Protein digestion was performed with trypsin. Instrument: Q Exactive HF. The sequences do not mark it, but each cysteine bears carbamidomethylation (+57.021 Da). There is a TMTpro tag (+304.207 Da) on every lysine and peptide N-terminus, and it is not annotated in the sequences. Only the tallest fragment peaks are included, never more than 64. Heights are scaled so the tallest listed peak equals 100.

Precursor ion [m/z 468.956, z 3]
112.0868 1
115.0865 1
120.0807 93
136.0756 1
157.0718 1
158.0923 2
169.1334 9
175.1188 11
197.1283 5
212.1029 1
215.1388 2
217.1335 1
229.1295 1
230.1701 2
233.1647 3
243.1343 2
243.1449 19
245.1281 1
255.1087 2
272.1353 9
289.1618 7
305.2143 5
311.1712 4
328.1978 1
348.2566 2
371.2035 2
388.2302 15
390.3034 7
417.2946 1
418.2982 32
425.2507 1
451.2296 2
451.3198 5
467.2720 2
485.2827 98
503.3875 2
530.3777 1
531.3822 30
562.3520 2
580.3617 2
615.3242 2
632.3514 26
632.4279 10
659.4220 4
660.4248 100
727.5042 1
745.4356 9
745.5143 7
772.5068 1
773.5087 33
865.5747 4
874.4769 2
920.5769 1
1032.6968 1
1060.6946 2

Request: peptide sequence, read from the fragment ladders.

Precursor record: m/z 468.956 | charge 3+ | neutral mass 1403.846 Da.

y ladder, read from the C-terminal end, beginning with water plus a proton (19.018):
y1 175.1188: +156.1010 = R
y2 289.1618: +114.0430 = N
y3 388.2302: +99.0684 = V
y4 485.2827: +97.0525 = P
y5 632.3514: +147.0687 = F
y6 745.4356: +113.0842 = L/I
y7 874.4769: +129.0413 = E
Last y -> MH+ (whole peptide): 530.38 = maybe L/I + L/I, after taking off the terminal +304.21

The b series goes from the N-terminus, and its starting value is a proton (1.007):
b1 418.2982: +417.2909 = L/I with the terminal +304.21
b2 531.3822: +113.0840 = L/I
b3 660.4248: +129.0426 = E
b4 773.5087: +113.0839 = L/I
b5 920.5769: +147.0682 = F

The peptide matched here is LLELFPVNR; its mass is calculated as 1403.846 Da. Caveat: nothing in these steps tells L from I.

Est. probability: 99%
Annotated peaks:
660.42 → b3
485.28 → y4
120.08 → imm. F
773.51 → b4
418.30 → b1
531.38 → b2
632.35 → y5
243.14 → y4 2+
388.23 → y3
175.12 → y1
632.43 → a3
169.13 → PV-CO internal
745.44 → y6
272.14 → y2-NH3
390.30 → a1
289.16 → y2
745.51 → a4
197.13 → PV internal
305.21 → intact tag
311.17 → PVN internal
503.39 → a2
615.32 → y5-NH3
874.48 → y7
158.09 → y1-NH3
371.20 → y3-NH3
467.27 → y4-H2O
243.13 → LE internal
215.14 → LE-CO internal
112.09 → imm. R-NH3
245.13 → FP internal
920.58 → b5
217.13 → FP-CO internal